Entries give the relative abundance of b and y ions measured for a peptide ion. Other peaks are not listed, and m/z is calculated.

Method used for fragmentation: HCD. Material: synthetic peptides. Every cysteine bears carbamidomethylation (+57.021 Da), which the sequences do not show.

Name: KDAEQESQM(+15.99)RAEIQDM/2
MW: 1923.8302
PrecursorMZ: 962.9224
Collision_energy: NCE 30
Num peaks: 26
150.058 17 y1
244.129 43 b2
265.085 7 y2
315.166 23 b3
393.144 23 y3
444.209 30 b4
506.228 10 y4
572.267 13 b5
610.272 3 b10++
645.791 7 b11++
701.310 37 b6
710.312 53 b12++
766.854 43 b13++
788.342 10 b7
830.883 53 b14++
862.409 20 y7
888.397 100 b15++
916.401 20 b8
1009.444 17 y8
1137.503 7 y9
1224.535 30 y10
1290.574 7 b11
1353.577 13 y11
1419.617 3 b12
1481.636 7 y12
1532.701 3 b13

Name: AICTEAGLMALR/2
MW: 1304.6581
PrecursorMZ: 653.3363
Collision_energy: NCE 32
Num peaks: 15
175.119 21 y1
185.128 32 b2
288.203 10 y2
345.159 23 b3
359.240 18 y3
490.281 29 y4
561.276 11 y10++
575.249 3 b5
603.365 14 y5
660.386 90 y6
731.423 100 y7
860.466 71 y8
947.432 3 b9
961.514 85 y9
1121.544 72 y10

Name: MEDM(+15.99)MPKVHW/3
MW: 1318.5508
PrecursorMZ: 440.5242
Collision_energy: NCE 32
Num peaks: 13
205.097 53 y1
261.090 13 b2
333.690 9 y5++
342.156 55 y2
376.117 28 b3
441.224 35 y3
472.728 17 y7++
523.153 7 b4
530.241 21 y8++
569.319 8 y4
594.762 20 y9++
666.372 100 y5
944.448 4 y7

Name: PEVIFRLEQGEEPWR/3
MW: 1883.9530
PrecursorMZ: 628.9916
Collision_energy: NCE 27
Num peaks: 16
227.103 24 b2
326.171 9 b3
439.255 1 b4
458.251 5 y3
492.779 3 b8++
556.809 2 b9++
587.294 4 y4
649.841 2 b11++
650.326 5 y10++
714.362 2 b12++
723.860 25 y11++
773.358 5 y6
780.402 44 y12++
829.936 100 y13++
894.457 57 y14++
901.416 3 y7

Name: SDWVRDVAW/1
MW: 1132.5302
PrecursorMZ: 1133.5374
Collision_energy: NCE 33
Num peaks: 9
389.146 24 b3
488.214 7 b4
644.315 7 b5
646.331 4 y5
745.399 14 y6
759.342 17 b6
858.410 5 b7
929.448 9 b8
931.478 100 y7